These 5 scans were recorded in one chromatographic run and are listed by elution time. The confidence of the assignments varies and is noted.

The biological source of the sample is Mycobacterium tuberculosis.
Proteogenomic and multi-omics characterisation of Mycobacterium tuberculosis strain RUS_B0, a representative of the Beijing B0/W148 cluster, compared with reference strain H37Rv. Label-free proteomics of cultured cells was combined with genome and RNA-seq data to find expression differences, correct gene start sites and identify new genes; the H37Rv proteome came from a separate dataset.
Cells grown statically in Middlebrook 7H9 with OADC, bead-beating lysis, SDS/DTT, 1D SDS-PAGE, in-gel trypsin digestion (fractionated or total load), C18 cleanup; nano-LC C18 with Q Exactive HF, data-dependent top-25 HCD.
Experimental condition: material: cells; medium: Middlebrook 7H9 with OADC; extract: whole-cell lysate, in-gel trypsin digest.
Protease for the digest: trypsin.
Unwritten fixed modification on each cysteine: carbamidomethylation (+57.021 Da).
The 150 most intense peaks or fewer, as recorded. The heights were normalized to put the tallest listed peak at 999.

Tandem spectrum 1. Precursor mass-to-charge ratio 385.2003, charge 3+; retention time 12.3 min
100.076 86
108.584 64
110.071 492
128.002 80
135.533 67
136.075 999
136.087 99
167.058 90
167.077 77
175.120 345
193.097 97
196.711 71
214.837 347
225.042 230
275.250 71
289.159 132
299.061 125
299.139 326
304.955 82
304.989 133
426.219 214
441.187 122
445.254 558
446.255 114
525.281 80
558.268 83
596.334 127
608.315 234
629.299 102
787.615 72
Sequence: HGYTVAVHNR 99%
Modifications: none
Share of listed intensity explained: 47%
Assignments:
ion	m/z
H immonium	110.07
Y immonium	136.08
y1+	175.12
y2+	289.16
y3+	426.22
b4-H2O+	441.19
y4+	525.28
b5+	558.27
y5+	596.33
b6+	629.30

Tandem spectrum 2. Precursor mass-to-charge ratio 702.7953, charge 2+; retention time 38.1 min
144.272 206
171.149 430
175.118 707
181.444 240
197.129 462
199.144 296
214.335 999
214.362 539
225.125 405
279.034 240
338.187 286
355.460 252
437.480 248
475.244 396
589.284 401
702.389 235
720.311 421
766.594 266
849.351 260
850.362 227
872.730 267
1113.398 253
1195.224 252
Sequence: [Gln->pyro-Glu]-QLSDEEMNHYR 99%
Modifications: cyclisation to pyroglutamate on the N-terminus
Share of listed intensity explained: 43%
Protein's organism: Mycobacterium tuberculosis
Assignments:
ion	m/z
y1+	175.12
a2+	197.13
b2+	225.13
y2+	338.19
y3+	475.24
y4+	589.28
y5+	720.31
y6+	849.35
y6+ isotope	850.36

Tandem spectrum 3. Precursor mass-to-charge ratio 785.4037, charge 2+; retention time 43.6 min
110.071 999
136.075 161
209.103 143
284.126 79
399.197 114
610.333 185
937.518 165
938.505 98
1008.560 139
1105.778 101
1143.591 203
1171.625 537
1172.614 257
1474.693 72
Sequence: GRIPADVIDAYHAAT 90%
Modifications: none
Share of listed intensity explained: 73%
Protein's organism: Mycobacterium tuberculosis
Assignments:
ion	m/z
H immonium	110.07
Y immonium	136.08
internal-PAD	284.13
y4+	399.20
b6+	610.33
b9+	937.52
b10+	1008.56
b11+	1171.63

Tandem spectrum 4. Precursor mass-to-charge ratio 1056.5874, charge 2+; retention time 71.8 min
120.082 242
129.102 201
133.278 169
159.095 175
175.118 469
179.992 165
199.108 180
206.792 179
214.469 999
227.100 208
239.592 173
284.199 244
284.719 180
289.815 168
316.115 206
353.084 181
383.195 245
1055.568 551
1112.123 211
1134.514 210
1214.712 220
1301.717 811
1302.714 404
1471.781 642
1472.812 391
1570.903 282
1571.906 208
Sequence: EEGLLVGISSGAATVAALQVAR 60%; other 40%
Assignments:
ion	m/z
y1+	175.12
internal-GLL	284.20
b3+	316.12
y14+	1301.72
y14+ isotope	1302.71
y17+	1570.90
y17+ isotope	1571.91

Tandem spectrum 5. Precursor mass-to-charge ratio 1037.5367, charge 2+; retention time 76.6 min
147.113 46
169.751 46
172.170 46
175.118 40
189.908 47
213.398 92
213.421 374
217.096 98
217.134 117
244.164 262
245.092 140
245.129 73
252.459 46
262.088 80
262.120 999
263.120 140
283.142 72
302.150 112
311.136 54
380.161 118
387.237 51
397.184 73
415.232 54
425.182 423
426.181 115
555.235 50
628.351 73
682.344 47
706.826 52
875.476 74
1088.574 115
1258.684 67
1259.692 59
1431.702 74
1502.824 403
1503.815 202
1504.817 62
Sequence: FNYFPFGLNVASTASTLPK 90%
Modifications: none
Share of listed intensity explained: 71%
Assignments:
ion	m/z
y1+	147.11
internal-FP-CO	217.13
y2+	244.16
b2-NH3+	245.09
internal-FP	245.13
b2+	262.12
b2+ isotope	263.12
internal-YF-CO	283.14
internal-PFG	302.15
internal-YF	311.14
a3+	397.18
internal-PFGL	415.23
b3+	425.18
y9+	875.48
y11+	1088.57
y13+	1258.68
y13+ isotope	1259.69
y15+	1502.82
y15+ isotope	1503.82
y15+ 2nd isotope	1504.82